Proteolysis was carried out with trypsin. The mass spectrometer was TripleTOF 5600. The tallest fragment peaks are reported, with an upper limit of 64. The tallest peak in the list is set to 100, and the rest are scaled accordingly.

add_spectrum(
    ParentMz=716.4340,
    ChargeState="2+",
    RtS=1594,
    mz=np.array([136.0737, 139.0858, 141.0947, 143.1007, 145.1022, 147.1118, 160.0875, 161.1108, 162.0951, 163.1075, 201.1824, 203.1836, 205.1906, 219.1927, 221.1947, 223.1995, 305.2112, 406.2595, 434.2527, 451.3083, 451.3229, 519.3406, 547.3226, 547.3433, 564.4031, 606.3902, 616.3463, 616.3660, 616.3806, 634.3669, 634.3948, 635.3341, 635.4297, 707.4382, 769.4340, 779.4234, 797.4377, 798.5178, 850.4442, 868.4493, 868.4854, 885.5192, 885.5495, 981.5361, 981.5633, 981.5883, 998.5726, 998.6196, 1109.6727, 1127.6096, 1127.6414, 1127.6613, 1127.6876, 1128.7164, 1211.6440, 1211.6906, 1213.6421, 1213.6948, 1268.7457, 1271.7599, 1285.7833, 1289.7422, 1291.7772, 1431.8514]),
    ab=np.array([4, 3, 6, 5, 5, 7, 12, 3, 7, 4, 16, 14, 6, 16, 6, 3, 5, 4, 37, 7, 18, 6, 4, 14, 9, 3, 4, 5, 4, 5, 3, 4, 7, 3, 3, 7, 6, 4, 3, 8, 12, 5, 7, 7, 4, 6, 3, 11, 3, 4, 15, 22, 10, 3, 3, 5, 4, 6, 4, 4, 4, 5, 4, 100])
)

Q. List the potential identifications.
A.
1. (itraq8)-EISYAIK(itraq8) (very strong, 99%)

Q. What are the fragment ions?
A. 136.07 imm(Y), 406.26 a1, 434.25 b1, 451.32 y1, 519.34 a2, 547.34 b2, 564.40 y2, 606.39 a3, 616.37 b3-H2O, 634.37 b3, 635.43 y3, 707.44 parent-H2O++, 779.42 b4-H2O, 797.44 b4, 798.52 y4, 850.44 b5-H2O, 868.49 b5, 885.55 y5, 981.56 b6, 981.59 y6-NH3, 998.62 y6

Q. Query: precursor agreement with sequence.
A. Since the calculated m/z is 716.4370, the error works out to -4.2 ppm.

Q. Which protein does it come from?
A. Dynamin-1 (Dnm1, P39053), residues 387 to 393; it is shared, with other genes numbering 2.

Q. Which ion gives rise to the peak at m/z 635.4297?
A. Assignment for m/z 635.4297: y3, i.e. the last 3 residues (AIK), charge 1+.

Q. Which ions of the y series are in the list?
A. y1, y2, y3, y4, y5 and y6.